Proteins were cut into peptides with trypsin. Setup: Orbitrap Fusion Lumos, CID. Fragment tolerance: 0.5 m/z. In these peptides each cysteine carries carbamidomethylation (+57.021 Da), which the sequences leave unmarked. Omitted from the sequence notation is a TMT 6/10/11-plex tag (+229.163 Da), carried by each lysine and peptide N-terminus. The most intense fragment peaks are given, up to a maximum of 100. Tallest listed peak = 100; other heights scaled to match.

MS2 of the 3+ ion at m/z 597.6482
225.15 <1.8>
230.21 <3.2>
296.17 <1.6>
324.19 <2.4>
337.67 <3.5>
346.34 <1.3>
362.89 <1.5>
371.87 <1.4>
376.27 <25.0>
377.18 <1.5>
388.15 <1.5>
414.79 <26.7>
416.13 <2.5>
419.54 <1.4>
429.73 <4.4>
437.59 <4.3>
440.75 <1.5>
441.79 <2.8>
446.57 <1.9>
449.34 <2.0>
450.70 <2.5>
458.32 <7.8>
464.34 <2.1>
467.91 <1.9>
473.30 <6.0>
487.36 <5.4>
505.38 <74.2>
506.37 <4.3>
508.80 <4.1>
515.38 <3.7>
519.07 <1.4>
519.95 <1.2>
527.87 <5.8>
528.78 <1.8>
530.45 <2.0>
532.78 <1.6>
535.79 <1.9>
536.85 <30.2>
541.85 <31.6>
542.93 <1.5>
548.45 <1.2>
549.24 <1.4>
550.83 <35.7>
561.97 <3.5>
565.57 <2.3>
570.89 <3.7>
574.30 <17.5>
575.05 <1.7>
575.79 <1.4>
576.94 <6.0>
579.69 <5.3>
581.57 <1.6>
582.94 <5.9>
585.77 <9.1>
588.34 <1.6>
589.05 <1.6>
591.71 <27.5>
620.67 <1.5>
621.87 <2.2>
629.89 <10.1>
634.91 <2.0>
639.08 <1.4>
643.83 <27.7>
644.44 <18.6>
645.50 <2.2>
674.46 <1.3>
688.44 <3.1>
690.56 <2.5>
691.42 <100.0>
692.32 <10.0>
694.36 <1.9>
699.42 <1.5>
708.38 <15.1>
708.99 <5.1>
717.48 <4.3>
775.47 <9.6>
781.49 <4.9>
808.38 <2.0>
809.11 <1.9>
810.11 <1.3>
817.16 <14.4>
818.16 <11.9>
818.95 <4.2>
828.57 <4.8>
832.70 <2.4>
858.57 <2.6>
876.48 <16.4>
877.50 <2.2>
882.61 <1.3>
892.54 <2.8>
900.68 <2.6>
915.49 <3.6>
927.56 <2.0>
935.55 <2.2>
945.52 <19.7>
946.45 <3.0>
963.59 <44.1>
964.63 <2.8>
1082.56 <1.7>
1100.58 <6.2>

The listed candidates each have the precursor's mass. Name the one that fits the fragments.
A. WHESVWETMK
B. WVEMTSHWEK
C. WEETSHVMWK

The peptide is WVEMTSHWEK (B).

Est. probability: 99%
Explained peaks: 691.42: y_3+ | 505.38: y_2+ | 963.59: b_6+ | 550.83: b_7++ | 541.85: b_7-H2O++ | 643.83: b_8++ | 591.71: p-H2O+++ | 414.79: y_4++ | 376.27: y_1+ | 945.52: b_6-H2O+ | 644.44: b_3+ | 574.30: y_7++ | 876.48: b_5+ | 708.38: b_9++ | 629.89: y_8-H2O++ | 692.32: y_3+ isotope | 775.47: b_4+ | 458.32: y_5++ | 1100.58: b_7+ | 828.57: y_4+ | 506.37: y_2+ isotope | 508.80: y_6++ | 515.38: b_2+ | 915.49: y_5+ | 688.44: y_9++ | 946.45: b_6-H2O+ isotope | 964.63: b_6+ isotope | 877.50: b_5+ isotope | 645.50: b_3+ isotope | 377.18: y_1+ isotope